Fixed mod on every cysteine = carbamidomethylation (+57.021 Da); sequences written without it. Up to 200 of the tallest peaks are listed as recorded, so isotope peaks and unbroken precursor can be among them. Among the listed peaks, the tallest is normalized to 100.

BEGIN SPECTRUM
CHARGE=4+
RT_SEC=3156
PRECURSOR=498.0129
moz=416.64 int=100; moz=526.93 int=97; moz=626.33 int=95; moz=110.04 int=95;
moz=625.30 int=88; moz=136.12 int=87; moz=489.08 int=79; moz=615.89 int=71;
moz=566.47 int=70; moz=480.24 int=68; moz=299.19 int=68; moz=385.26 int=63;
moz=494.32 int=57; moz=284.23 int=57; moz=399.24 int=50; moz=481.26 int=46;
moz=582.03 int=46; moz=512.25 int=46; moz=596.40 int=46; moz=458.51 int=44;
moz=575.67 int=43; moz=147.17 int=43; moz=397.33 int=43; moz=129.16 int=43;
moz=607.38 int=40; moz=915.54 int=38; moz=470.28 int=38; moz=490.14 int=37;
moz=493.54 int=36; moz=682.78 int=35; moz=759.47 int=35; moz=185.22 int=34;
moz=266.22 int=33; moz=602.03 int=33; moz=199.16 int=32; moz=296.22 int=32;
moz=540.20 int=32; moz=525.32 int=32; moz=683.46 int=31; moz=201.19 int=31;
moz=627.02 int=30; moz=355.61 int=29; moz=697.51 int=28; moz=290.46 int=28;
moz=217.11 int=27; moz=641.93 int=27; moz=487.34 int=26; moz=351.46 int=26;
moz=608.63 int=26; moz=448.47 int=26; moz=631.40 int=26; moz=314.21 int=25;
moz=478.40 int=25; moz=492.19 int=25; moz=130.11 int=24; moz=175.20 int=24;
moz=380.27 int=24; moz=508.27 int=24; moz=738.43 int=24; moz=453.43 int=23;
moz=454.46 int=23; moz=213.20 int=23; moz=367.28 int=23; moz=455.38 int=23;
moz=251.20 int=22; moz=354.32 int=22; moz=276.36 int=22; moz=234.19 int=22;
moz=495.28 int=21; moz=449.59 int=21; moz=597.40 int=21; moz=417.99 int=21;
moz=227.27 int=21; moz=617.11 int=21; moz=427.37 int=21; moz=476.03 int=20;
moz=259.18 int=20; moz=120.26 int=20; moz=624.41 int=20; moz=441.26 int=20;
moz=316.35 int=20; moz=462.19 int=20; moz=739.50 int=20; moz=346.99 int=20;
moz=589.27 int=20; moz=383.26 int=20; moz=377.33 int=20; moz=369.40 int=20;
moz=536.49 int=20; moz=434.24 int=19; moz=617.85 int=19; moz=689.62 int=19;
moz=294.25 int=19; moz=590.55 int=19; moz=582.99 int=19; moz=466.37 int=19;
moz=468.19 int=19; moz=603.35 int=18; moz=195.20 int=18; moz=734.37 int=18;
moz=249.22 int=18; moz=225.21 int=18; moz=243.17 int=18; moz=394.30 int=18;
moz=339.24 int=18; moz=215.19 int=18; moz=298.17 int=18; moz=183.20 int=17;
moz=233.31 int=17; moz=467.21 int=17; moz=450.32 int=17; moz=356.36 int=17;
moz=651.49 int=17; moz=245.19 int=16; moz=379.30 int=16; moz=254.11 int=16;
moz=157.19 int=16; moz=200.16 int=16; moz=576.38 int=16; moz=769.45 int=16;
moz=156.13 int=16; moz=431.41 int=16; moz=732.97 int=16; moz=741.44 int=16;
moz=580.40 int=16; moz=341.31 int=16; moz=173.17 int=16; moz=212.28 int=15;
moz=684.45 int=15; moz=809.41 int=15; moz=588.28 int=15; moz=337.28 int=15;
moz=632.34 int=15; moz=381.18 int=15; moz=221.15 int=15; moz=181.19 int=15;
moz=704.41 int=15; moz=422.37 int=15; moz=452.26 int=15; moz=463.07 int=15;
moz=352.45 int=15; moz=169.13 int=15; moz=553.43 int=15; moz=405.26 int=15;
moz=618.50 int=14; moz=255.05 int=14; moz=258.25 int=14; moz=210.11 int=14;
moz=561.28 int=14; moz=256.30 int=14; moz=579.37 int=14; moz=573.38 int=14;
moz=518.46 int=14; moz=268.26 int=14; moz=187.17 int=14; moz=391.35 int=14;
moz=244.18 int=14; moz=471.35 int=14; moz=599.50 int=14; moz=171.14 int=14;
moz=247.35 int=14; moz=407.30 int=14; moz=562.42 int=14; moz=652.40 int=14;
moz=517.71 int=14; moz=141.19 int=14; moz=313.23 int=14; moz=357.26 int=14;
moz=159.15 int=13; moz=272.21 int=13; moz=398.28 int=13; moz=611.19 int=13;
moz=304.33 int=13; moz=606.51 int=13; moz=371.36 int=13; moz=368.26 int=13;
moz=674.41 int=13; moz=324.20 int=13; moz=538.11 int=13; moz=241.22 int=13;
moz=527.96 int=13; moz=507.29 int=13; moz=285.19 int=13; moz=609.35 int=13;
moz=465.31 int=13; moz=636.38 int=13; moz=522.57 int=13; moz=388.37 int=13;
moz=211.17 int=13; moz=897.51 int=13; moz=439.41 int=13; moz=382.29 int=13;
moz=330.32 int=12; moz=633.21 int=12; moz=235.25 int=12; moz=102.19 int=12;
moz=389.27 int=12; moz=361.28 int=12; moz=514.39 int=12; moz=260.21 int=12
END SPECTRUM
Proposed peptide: GTHSELLAQHGVYAQLHK
Assignment confidence: almost certain
Monoisotopic mass: 1988.0228 Da
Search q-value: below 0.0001
Observed mass: 1988.022 Da
Order not shown by the fragments: G1-T2
Peaks accounted for:
147.17	y1
284.23	y2
397.33	y3
525.32	y4
596.40	y5
759.47	y6
915.54	y8
526.93	y9^2
626.33	y11^2
682.78	y12^2
159.15	b2
296.22	b3
383.26	b4
512.25	b5
625.30	b6
738.43	b7
809.41	b8
566.47	b11^2
615.89	b12^2
697.51	b13^2
129.16	y1-18
266.22	y2-18
110.04	H immonium
136.12	Y immonium
398.28	y3 13C
597.40	y5 13C

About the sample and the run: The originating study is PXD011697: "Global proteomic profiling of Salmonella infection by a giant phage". Species of origin: Salmonella phage SPN3US. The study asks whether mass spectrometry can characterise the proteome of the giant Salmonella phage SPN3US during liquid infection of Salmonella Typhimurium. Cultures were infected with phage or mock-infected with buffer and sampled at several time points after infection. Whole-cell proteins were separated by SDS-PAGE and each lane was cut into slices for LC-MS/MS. Sample conditions: material: cells; medium: M9CA medium with glucose. The sample was digested using trypsin. The instrument in this experiment was Orbitrap Fusion Lumos. The fragment scans are low resolution (about ±0.5 m/z).